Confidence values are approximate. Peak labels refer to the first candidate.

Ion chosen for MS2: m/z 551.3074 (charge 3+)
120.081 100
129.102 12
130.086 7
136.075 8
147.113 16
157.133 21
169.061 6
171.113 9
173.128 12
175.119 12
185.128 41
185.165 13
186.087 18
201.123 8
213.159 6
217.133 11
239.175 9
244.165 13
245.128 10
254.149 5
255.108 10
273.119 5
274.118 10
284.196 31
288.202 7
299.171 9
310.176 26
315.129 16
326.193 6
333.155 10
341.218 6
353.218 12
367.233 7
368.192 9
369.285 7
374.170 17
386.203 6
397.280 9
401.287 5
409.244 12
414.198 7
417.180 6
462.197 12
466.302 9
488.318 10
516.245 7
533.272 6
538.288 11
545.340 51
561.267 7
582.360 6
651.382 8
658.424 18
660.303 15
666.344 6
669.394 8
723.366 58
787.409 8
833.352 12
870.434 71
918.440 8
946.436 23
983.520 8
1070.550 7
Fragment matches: 147.113 [y1+ +K]; 310.176 [y2+ +Y]; 409.244 [y3+ +V]; 538.288 [y4+ +E]; 666.344 [y5+ +Q]; 723.366 [y6+ +G]; 870.434 [y7+ +F]; 983.520 [y8+ +L]; 1070.550 [y9+ +S]; 185.128 [b2+ +IA]; 284.196 [b3+ +V]; 397.280 [b4+ +I]; 582.360 [b6+ +GQ]; 669.394 [b7+ +S]; 129.102 [y1-H2O+]; 130.086 [y1-NH3+]; 651.382 [b7-H2O+]; 157.133 [a2+]; 369.285 [a4+]; 171.113 [int(AV)]; 173.128 [int(SL-CO)]; 185.165 [int(VI-CO)]; 186.087 [int(GQ)]; 201.123 [int(SL)]; 213.159 [int(VI)]; 255.108 [int(GQS-H2O)]; 273.119 [int(GQS)]; 299.171 [int(IGQ)]; 315.129 [int(GQE)]; 333.155 [int(FGQ)]; 341.218 [int(AVIG)]; 386.203 [int(IGQS)]; 414.198 [int(GQEV)]; 462.197 [int(FGQE)]; 120.081 [immonium F]; 136.075 [immonium Y]
Interpretation: IAVIGQSLFGQEVYK [99%]
PTMs: none | Elemental formula: C77H122N18O22 | Precursor error: +1.4 ppm | Share of listed intensity explained: 66% | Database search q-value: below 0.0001 | From protein: formyltetrahydrofolate dehydrogenase (aldh1l1, A0A8C4HCS5) | Location: 46-60 | Protein's organism: Dicentrarchus labrax

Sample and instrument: Species sampled: Dicentrarchus labrax. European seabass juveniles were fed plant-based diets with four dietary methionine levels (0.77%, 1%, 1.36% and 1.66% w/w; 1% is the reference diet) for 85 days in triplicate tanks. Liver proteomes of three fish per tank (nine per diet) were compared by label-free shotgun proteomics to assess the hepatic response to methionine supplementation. Cleaved with trypsin. Instrument = Q Exactive.